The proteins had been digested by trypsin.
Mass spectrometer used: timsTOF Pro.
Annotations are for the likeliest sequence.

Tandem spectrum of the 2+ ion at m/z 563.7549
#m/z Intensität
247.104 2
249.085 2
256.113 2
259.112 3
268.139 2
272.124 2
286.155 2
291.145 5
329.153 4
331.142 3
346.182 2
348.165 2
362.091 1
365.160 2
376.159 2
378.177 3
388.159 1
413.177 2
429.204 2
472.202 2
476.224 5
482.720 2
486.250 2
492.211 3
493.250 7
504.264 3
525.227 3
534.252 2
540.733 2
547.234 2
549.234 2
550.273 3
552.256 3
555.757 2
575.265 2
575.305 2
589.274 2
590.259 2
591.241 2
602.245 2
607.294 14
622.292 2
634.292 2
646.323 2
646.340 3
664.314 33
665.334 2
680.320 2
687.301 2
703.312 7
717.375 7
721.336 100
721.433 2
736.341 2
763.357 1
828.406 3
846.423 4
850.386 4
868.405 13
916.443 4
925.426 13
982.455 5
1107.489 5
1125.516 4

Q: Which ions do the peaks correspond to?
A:
| m/z | ion |
|---|---|
| 493.250 | y4 |
| 550.273 | y5 |
| 607.294 | y6 |
| 664.314 | y7 |
| 721.336 | y8 |
| 868.405 | y9 |
| 982.455 | y10 |
| 476.224 | y4-NH3 |
| 388.159 | b4-H2O |
| 376.159 | NFGG internal |

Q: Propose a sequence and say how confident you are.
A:
1. GSNFGGGGNFGR, probability 0.98

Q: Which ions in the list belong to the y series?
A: y4, y5, y6, y7, y8, y9 and y10.

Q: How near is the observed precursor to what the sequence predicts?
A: Calculated m/z: 563.7549; error: +0.1 ppm.